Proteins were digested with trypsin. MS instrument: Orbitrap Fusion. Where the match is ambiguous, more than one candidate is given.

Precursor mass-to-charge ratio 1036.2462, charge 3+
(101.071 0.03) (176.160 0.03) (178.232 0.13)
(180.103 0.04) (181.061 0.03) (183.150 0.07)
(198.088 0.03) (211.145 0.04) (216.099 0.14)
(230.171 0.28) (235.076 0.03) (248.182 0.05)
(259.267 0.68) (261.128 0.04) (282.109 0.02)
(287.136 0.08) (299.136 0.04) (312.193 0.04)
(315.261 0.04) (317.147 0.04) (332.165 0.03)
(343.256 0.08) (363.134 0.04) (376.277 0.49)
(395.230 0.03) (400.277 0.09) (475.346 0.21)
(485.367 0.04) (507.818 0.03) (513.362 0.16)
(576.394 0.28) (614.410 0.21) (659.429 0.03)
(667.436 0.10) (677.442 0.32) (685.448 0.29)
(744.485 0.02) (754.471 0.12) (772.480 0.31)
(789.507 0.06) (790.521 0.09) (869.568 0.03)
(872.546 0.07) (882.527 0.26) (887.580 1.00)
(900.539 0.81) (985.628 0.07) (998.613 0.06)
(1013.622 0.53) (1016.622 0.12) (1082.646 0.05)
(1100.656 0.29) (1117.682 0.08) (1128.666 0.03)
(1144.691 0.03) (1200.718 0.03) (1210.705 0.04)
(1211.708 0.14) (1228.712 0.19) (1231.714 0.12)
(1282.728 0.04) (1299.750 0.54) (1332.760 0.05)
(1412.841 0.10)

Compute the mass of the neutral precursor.
The expression (m/z − 1.00728) × 3 evaluates to 3105.717 Da.

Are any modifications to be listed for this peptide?
Affirmative: a TMT 6/10/11-plex tag on the N-terminus, oxidation on M13 and a TMT 6/10/11-plex tag on K25.

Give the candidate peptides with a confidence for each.
* [TMT6plex]-LGLTASQISQALM[Oxidation]SQTSQEPLTTVK[TMT6plex], probability 90%

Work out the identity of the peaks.
101.07: imm Q
183.15: int(PL-CO)
198.09: int(SQ-H2O)
211.15: int(PL)
216.10: int(SQ)
230.17: intact tag
235.08: int(M[Oxidation]S)
261.13: int(LM[Oxidation])
287.14: int(ASQ)
299.14: int(SQT-H2O)
312.19: int(PLT)
315.26: a1
317.15: int(SQT)
332.17: int(ALM[Oxidation])
343.26: b1
363.13: int(M[Oxidation]SQ)
376.28: y1
400.28: b2
475.35: y2
485.37: a3
513.36: b3
576.39: y3
614.41: b4
659.43: y4-H2O
667.44: b5-H2O
677.44: y4
685.45: b5
744.49: a6
754.47: b6-H2O
772.48: b6
790.52: y5
869.57: y6-H2O
872.55: a7
882.53: b7-H2O
887.58: y6
900.54: b7
985.63: a8
998.61: y7-H2O
1013.62: b8
1016.62: y7
1082.65: b9-H2O
1100.66: b9
1144.69: y8
1200.72: a10
1210.71: b10-H2O
1228.71: b10
1231.71: y9
1282.73: b11-NH3
1299.75: b11
1332.76: y10
1412.84: b12

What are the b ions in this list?
b1, b2, b3, b4, b5, b6, b7, b8, b9, b10, b11 and b12.